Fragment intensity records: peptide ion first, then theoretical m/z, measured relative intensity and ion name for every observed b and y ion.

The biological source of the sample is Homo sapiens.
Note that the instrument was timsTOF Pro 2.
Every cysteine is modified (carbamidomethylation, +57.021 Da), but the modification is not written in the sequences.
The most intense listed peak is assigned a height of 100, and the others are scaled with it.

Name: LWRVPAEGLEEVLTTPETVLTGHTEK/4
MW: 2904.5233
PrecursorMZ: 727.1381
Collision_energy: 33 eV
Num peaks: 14
377.203 17 y_3
493.269 17 y_9++
511.793 36 b_9++
555.340 69 b_4
606.317 88 y_11++
656.841 100 y_12++
690.370 81 b_12++
707.365 49 y_13++
763.907 68 y_14++
909.494 97 b_8
985.531 19 y_9
1151.621 69 b_10
1211.627 17 y_11
1312.674 17 y_12

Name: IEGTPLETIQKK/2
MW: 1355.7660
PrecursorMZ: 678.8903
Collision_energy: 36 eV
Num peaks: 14
243.134 67 b_2
275.208 60 y_2
300.155 17 b_3
401.203 74 b_4
403.266 79 y_3
498.256 54 b_5
516.350 33 y_4
617.398 14 y_5
746.441 17 y_6
859.525 36 y_7
956.578 63 y_8
1057.625 64 y_9
1114.647 40 y_10
1243.689 100 y_11

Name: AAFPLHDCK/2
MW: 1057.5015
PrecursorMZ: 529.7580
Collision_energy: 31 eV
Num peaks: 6
559.229 44 y_4
637.346 56 b_6
672.313 100 y_5
752.373 15 b_7
769.366 75 y_6
987.472 14 y_8